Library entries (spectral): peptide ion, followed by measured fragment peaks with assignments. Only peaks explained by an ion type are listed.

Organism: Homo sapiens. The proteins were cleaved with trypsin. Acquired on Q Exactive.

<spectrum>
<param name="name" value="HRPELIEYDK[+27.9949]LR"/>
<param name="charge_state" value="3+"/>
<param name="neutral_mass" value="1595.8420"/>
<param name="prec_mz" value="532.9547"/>
<peaks>
<peak mz="175.119" int="0.30" annotation="y1"/>
<peak mz="260.637" int="0.17" annotation="b4++"/>
<peak mz="288.203" int="0.18" annotation="y2"/>
<peak mz="317.178" int="0.19" annotation="b5++"/>
<peak mz="444.294" int="0.30" annotation="y3"/>
<peak mz="520.262" int="0.42" annotation="b4"/>
<peak mz="559.321" int="0.54" annotation="y4"/>
<peak mz="605.355" int="0.20" annotation="a5"/>
<peak mz="633.347" int="1.00" annotation="b5"/>
<peak mz="722.382" int="0.62" annotation="y5"/>
<peak mz="746.430" int="0.21" annotation="b6"/>
<peak mz="833.406" int="0.11" annotation="y6-H2O"/>
<peak mz="851.431" int="0.64" annotation="y6"/>
</peaks>
</spectrum>
Estimated probability: 0.90

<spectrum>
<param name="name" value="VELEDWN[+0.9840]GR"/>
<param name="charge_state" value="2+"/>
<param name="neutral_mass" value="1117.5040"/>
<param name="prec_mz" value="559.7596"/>
<peaks>
<peak mz="158.092" int="0.04" annotation="y1-NH3"/>
<peak mz="159.091" int="0.05" annotation="imm W"/>
<peak mz="173.055" int="0.01" annotation="int(N[+0.9840]G)"/>
<peak mz="175.119" int="0.07" annotation="y1"/>
<peak mz="201.123" int="0.52" annotation="a2"/>
<peak mz="215.116" int="0.02" annotation="y2-NH3"/>
<peak mz="215.139" int="0.12" annotation="int(EL-CO)"/>
<peak mz="225.123" int="0.02" annotation="int(EL-H2O)"/>
<peak mz="229.118" int="0.54" annotation="b2"/>
<peak mz="232.140" int="0.40" annotation="y2"/>
<peak mz="243.133" int="0.05" annotation="int(EL)"/>
<peak mz="302.112" int="0.02" annotation="int(DW)"/>
<peak mz="342.203" int="0.03" annotation="b3"/>
<peak mz="347.167" int="0.11" annotation="y3"/>
<peak mz="358.160" int="0.04" annotation="int(LED)"/>
<peak mz="533.245" int="0.42" annotation="y4"/>
<peak mz="648.271" int="0.45" annotation="y5"/>
<peak mz="759.306" int="0.06" annotation="y6-H2O"/>
<peak mz="760.291" int="0.02" annotation="y6-NH3"/>
<peak mz="777.313" int="0.55" annotation="y6"/>
<peak mz="890.396" int="1.00" annotation="y7"/>
<peak mz="1001.432" int="0.09" annotation="y8-H2O"/>
<peak mz="1019.437" int="0.27" annotation="y8"/>
</peaks>
</spectrum>
Estimated probability: 0.99